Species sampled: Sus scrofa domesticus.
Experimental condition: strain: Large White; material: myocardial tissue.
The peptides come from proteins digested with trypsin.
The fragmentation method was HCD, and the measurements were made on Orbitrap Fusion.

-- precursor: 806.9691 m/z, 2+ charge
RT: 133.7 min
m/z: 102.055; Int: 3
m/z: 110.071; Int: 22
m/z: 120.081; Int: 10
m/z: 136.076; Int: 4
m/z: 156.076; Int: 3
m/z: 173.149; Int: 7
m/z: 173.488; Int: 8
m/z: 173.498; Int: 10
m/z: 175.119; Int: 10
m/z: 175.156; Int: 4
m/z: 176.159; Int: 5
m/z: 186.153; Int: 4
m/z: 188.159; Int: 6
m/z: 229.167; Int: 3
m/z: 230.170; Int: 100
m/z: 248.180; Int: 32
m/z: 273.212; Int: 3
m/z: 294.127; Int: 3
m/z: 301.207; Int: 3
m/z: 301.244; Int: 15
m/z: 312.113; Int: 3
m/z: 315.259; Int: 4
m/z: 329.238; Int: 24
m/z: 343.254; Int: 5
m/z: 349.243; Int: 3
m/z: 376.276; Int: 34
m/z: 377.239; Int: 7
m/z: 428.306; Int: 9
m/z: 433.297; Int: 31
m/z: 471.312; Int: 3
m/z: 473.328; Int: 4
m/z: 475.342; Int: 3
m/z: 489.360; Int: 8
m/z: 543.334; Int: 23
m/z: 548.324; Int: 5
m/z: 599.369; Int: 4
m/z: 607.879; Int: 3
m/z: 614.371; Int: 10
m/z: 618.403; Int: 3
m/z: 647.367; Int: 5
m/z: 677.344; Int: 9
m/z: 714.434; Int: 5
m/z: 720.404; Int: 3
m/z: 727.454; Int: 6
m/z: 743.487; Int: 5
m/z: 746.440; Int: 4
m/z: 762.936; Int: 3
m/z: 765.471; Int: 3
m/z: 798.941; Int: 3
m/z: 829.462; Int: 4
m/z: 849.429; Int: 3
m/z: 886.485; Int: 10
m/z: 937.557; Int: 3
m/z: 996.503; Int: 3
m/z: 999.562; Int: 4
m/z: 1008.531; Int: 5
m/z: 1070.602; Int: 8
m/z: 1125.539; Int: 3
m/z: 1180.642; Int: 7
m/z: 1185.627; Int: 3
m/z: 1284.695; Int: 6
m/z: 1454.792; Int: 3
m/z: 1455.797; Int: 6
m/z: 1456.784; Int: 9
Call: (tmt)-VVDALGN(-nh3)AIDGK(tmt)
Assignment confidence: leaning
Precursor neutral mass: 1611.924 Da
Marked peaks:
y1 376.28
y2 433.30
y3 548.32
y6 829.46
y7 886.49
y8 999.56
y9 1070.60
y10 1185.63
y11 1284.70
b1 329.24
b2 428.31
b3 543.33
b4 614.37
b5 727.45
b10 1180.64
y5-H2O 714.43
a1 301.24
whole tag 230.17